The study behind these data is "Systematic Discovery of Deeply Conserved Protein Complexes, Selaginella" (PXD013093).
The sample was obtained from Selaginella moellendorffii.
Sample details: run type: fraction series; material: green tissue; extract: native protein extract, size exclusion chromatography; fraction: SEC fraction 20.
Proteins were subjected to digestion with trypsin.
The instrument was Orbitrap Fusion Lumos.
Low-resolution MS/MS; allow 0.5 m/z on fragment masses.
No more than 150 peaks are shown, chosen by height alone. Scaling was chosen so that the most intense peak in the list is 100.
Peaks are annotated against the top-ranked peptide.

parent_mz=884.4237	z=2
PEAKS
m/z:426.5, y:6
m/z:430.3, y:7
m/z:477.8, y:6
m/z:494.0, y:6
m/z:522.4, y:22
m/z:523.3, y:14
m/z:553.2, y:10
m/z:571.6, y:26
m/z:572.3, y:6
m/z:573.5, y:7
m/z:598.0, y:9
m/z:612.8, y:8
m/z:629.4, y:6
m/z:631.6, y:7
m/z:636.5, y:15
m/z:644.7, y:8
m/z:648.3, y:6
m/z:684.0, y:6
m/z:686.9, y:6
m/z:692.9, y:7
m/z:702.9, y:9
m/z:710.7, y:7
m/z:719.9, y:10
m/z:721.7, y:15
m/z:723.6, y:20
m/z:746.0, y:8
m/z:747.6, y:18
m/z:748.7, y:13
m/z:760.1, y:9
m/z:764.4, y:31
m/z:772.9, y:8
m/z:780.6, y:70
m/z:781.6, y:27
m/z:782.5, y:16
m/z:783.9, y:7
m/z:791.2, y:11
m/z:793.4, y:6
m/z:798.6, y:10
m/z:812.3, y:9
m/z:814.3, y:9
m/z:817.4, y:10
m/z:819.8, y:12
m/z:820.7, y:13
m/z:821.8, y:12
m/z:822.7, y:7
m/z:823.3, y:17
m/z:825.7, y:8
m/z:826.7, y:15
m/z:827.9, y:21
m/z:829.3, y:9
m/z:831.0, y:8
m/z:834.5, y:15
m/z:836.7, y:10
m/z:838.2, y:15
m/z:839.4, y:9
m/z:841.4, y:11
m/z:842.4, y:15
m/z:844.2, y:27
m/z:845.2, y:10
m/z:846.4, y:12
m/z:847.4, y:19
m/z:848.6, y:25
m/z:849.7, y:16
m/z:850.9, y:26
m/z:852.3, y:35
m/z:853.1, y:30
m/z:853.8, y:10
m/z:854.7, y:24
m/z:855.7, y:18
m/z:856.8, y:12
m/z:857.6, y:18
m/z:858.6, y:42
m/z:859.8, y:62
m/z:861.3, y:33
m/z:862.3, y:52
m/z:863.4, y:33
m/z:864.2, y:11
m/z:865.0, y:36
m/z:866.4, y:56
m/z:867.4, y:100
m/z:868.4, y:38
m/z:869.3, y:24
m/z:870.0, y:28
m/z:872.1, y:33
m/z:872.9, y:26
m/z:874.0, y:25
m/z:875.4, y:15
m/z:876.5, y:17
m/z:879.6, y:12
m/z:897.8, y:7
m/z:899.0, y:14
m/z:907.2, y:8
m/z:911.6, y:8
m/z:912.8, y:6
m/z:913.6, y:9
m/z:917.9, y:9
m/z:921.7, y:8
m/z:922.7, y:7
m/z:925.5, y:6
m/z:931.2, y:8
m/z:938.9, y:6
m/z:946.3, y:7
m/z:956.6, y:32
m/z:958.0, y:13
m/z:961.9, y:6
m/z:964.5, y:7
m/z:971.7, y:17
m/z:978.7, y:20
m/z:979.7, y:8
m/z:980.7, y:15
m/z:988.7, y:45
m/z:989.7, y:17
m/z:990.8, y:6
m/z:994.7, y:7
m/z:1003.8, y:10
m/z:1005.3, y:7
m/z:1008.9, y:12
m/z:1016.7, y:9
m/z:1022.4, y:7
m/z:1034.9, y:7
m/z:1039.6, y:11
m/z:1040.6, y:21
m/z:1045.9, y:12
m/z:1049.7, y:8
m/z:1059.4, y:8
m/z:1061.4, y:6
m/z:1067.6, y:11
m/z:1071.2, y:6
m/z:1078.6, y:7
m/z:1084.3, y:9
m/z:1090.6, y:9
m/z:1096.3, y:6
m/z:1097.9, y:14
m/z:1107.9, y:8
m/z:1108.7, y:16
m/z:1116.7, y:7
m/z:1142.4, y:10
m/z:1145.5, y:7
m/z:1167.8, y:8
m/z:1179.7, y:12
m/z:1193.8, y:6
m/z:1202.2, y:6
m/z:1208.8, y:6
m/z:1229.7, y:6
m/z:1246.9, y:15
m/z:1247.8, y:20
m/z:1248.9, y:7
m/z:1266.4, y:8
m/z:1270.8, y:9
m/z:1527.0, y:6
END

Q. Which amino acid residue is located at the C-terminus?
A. R = arginine.

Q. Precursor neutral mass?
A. 1766.833 Da, from (m/z − 1.00728) × 2.

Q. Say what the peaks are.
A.
522.4	y4+
780.6	y7+ +GSN
879.6	y8+ +V
978.7	y9+ +V
827.9	y15++
572.3	b5-H2O+
875.4	parent-H2O++
781.6	y7+ iso1
979.7	y9+ iso1

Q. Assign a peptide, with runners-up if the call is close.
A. {"IQNM(ox)SAEVVGSNPYSR": "90%"}